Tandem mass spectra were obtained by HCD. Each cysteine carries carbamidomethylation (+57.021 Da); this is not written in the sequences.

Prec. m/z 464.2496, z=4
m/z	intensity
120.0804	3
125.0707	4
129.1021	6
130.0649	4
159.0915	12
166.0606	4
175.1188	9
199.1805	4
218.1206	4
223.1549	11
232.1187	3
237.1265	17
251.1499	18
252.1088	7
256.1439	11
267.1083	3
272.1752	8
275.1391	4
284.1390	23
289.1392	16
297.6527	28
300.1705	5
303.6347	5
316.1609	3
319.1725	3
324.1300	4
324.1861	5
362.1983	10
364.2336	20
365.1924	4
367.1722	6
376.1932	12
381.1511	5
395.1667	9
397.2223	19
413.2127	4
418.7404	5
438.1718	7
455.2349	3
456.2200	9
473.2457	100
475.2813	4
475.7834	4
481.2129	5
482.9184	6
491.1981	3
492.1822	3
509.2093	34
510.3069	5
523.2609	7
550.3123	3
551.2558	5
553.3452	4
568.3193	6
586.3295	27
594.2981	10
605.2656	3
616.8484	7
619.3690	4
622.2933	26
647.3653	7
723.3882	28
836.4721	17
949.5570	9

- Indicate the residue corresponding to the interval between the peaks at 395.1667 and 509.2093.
  They sit 114.0426 apart, and that matches asparagine (N) (residue mass 114.0429).

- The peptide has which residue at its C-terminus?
  R, that is, arginine.

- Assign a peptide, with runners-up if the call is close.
  #1 AGEHNIPWLLHLPGSGR | almost certain, 99%

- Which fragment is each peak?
  159.0915 -> immonium W, 175.1188 -> y1, 223.1549 -> int. LH-CO, 237.1265 -> y5^2+, 251.1499 -> int. LH, 252.1088 -> int. HN, 256.1439 -> int. PW-CO, 267.1083 -> int. EH, 272.1752 -> int. WL-CO, 284.1390 -> int. PW, 300.1705 -> int. WL, 319.1725 -> y3, 324.1300 -> int. GEH, 362.1983 -> y7^2+, 364.2336 -> int. LLH, 365.1924 -> int. HNI, 367.1722 -> a4, 376.1932 -> y4, 381.1511 -> int. EHN, 395.1667 -> b4, 397.2223 -> int. IPW, 418.7404 -> y8^2+, 438.1718 -> int. GEHN, 455.2349 -> y5-H2O, 456.2200 -> y5-NH3, 473.2457 -> y5, 475.2813 -> y9^2+, 475.7834 -> y9^2+ iso1, 481.2129 -> a5, 491.1981 -> b5-H2O, 492.1822 -> b5-NH3, 509.2093 -> b5, 510.3069 -> int. IPWL, 550.3123 -> int. WLLH, 568.3193 -> y10^2+, 586.3295 -> y6, 594.2981 -> a6, 605.2656 -> b6-NH3, 616.8484 -> y11^2+, 622.2933 -> b6, 647.3653 -> int. PWLLH, 723.3882 -> y7, 836.4721 -> y8, 949.5570 -> y9

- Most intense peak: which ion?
  The peak at m/z 473.2457 is y5: the last 5 residues (PGSGR), charge 1+.

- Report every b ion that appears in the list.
  b4, b5 and b6.